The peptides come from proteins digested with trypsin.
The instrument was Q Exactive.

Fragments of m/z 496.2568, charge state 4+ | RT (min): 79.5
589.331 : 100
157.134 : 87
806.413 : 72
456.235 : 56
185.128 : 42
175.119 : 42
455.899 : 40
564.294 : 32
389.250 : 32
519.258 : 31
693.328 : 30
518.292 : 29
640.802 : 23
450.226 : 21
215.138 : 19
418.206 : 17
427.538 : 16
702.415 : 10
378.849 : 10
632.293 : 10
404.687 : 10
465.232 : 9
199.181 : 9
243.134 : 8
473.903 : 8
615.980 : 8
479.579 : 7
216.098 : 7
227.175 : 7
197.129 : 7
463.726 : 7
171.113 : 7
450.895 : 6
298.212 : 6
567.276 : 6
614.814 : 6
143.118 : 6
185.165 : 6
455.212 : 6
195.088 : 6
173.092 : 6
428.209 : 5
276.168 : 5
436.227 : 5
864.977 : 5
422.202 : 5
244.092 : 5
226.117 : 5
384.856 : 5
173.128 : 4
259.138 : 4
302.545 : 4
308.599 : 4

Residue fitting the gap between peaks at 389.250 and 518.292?
A difference of 129.042 is observed; it matches glutamate (E), residue mass 129.043.

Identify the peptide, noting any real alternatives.
HGDNLRDTKNEIAELTR
Estimated confidence: 0.99

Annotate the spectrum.
y5 589.331 | y1 175.119 | y3 389.250 | b9^2+ 519.258 | y4 518.292 | b11^2+ 640.802 | b11^3+ 427.538 | y6 702.415 | b11-NH3^2+ 632.293 | b7^2+ 404.687 | b12^3+ 465.232 | b10-H2O^2+ 567.276 | b8^2+ 455.212 | b2 195.088 | y2 276.168 | y2-NH3 259.138

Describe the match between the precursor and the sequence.
Theoretical m/z 496.2567; mass error +0.2 ppm.

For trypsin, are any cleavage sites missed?
2 (after R6 and K9).

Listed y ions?
y1, y2, y3, y4, y5 and y6.

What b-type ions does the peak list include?
b2, b7, b8, b9, b11 and b12.